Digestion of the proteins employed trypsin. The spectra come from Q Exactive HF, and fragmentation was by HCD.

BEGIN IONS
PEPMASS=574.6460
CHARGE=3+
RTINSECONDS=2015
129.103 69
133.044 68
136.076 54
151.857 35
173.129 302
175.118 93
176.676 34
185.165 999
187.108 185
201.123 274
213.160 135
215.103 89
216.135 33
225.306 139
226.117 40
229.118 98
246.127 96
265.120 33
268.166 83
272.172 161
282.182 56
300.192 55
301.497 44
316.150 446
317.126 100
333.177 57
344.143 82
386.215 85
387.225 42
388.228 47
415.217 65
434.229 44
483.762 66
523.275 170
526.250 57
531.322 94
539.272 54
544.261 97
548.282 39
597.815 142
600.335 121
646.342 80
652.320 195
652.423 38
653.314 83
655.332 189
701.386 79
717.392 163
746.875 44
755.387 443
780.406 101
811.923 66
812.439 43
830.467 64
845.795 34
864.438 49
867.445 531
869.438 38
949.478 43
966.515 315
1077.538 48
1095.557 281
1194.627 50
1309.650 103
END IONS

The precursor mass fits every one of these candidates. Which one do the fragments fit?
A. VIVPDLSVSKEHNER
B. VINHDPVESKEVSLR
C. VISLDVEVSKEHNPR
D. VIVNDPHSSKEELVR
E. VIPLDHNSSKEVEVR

C fits best. The counts of b and y ions that match are 4 for A, 4 for B, 21 for C, 6 for D and 4 for E.

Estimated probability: 99%
Identified fragments: 173.129 -> int(IS-CO) | 175.118 -> y1 | 185.165 -> a2 | 187.108 -> int(VS) | 201.123 -> int(IS) | 213.160 -> b2 | 215.103 -> int(DV) | 216.135 -> int(SK) | 229.118 -> int(LD) | 272.172 -> y2 | 282.182 -> b3-H2O | 300.192 -> b3 | 316.150 -> int(SLD) | 344.143 -> int(DVE) | 386.215 -> y3 | 415.217 -> int(SLDV) | 434.229 -> y7²⁺ | 483.762 -> y8²⁺ | 523.275 -> y4 | 539.272 -> y9-H2O²⁺ | 548.282 -> y9²⁺ | 597.815 -> y10²⁺ | 600.335 -> b11²⁺ | 652.320 -> y5 | 655.332 -> y11²⁺ | 746.875 -> y13-NH3²⁺ | 755.387 -> y13²⁺ | 780.406 -> y6 | 811.923 -> y14²⁺ | 867.445 -> y7 | 949.478 -> y8-NH3 | 966.515 -> y8 | 1077.538 -> y9-H2O | 1095.557 -> y9 | 1194.627 -> y10 | 1309.650 -> y11